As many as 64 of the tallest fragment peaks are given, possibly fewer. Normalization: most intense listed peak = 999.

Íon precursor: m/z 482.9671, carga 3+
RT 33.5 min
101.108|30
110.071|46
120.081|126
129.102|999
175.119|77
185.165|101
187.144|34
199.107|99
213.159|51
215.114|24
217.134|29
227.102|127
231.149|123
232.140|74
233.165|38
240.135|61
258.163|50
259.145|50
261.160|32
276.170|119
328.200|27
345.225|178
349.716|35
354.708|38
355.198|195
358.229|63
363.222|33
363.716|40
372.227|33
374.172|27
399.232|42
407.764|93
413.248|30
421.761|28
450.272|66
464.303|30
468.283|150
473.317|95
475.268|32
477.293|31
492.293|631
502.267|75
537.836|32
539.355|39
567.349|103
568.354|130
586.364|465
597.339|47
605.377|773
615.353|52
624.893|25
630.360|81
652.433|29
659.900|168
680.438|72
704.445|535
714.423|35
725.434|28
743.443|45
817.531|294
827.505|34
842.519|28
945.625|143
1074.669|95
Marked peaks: y1 +R (175.119), y2 +G (232.140), y3 +L (345.225), y4 +F (492.293), y5 +L (605.377), y6 +V (704.445), y7 +L (817.531), y8 +K (945.625), y8²⁺ (473.317), y9 +E (1074.669), y9²⁺ (537.836), y10²⁺ +P (586.364), y11²⁺ +F (659.900), b2 +KF (276.170), b4 +PE (502.267), b5 +K (630.360), b6 +L (743.443), b6²⁺ (372.227), b7 +V (842.519), b7²⁺ (421.761), y2-NH3 (215.114), y3-NH3 (328.200), y4-NH3 (475.268), b2-H2O (258.163), b2-NH3 (259.145), b6-H2O (725.434), b6-H2O²⁺ (363.222), b6-NH3²⁺ (363.716), b7-NH3²⁺ (413.248), a1 (101.108), precursor-NH3³⁺ (477.293), internal LV-CO (185.165), internal PE-CO (199.107), internal LV (213.159), internal PE (227.102), internal LF-CO (233.165), internal LF (261.160), internal PEK (355.198), internal FPE (374.172), internal PEKL (468.283), internal PEKLV (567.349), internal PEKLVL (680.438), immonium F (120.081)
Top hit: KFPEKLVLFLGR
Assignment confidence: 0.99
Mods: none | Elemental formula: C71H115N17O15 | Calculated monoisotopic mass: 1445.8759 Da | Precursor error: +2.5 ppm | Intensity explained: 73% | Cleavages seen: 11 of 11 | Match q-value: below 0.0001 | Taxon: Akkermansia muciniphila | Residues the ladder does not order: none

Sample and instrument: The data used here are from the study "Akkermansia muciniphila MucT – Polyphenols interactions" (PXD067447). Derived from Akkermansia muciniphila ATCC BAA-835. The sample: strain: MucT (ATCC BAA-835); material: cells; medium: basal medium; treatment: vehicle control; time: 21 h. Proteins were proteolysed with trypsin. The fragmentation method was HCD, and the measurements were made on Orbitrap Exploris 480.